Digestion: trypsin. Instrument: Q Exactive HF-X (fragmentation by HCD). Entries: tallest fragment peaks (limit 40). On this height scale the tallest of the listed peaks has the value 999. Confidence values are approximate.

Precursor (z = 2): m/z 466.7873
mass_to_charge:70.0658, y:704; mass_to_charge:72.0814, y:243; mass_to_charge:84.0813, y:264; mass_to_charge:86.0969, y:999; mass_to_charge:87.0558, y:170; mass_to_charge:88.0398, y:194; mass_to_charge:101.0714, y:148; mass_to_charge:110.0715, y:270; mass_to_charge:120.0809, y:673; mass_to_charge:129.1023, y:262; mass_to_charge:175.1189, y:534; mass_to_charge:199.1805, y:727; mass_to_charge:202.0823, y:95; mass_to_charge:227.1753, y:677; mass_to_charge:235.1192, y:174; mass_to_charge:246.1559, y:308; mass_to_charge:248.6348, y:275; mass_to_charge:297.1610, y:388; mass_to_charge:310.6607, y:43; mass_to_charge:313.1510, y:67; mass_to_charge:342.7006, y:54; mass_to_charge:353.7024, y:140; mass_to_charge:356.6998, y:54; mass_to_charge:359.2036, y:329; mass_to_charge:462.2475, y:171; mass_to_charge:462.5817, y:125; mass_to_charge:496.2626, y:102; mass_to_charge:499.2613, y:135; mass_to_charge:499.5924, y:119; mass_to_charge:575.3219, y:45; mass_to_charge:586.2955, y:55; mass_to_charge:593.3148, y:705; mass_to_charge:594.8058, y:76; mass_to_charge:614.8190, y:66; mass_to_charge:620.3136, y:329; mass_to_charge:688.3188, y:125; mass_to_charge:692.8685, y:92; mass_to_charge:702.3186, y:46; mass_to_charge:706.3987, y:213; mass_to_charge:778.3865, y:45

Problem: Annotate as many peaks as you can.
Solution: 175.1189 is y1 +R; 359.2036 is y3 +PS; 496.2626 is y4 +H; 248.6348 is y4^2+; 593.3148 is y5 +P; 297.1610 is y5^2+; 706.3987 is y6 +L; 353.7024 is y6^2+; 227.1753 is b2 +LI; 199.1805 is a2; 235.1192 is internal PH; 70.0658 is Imm-P; 86.0969 is Imm-L/I; 110.0715 is Imm-H

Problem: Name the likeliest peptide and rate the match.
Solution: LILPHPSR - very high, 99%

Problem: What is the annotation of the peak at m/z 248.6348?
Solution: Identity of m/z 248.6348: y4^2+ - the last 4 residues (HPSR), charge 2+.

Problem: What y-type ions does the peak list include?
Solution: y1, y3, y4, y5 and y6.

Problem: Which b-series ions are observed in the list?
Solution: b2.